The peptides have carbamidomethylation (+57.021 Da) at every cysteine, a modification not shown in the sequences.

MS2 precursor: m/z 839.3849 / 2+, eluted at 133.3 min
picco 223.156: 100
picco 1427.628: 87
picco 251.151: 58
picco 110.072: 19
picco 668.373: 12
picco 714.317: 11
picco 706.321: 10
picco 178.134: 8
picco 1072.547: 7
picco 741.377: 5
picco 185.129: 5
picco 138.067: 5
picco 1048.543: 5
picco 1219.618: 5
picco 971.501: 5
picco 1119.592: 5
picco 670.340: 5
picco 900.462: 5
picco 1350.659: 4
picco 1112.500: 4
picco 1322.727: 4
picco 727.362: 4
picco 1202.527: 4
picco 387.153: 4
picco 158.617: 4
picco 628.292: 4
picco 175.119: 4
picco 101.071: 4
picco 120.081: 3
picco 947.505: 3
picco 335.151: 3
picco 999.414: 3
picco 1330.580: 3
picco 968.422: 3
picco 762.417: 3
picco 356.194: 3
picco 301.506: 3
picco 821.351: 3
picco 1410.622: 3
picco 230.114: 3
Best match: HIPGASFFDIEECR (99%)
Modifications: only the fixed ones
Precursor error: -3.8 ppm
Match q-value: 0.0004
From protein: Thiosulfate sulfurtransferase (TST, F1NDP5)
Order not fixed by the main ion series: H1-I2, G4-A5, S6-F7, I10-E12
Assigned peaks:
223.156  a2
1427.628  y12
251.151  b2
110.072  imm. H
714.317  y12^2
706.321  y5
1202.527  y9
175.119  y1
120.081  imm. F
335.151  y2
1330.580  y11
968.422  y7
821.351  y6
1410.622  y12-NH3

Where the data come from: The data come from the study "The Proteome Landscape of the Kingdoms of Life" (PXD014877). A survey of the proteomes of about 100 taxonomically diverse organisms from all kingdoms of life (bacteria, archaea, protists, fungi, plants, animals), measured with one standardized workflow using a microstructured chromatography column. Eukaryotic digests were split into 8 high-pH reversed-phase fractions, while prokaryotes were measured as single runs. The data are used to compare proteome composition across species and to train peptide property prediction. Experimental condition: organism: Gallus gallus; fraction: high-pH fraction 7. Peptides were produced with trypsin as the protease. Precursors were fragmented using HCD; instrument: Q Exactive.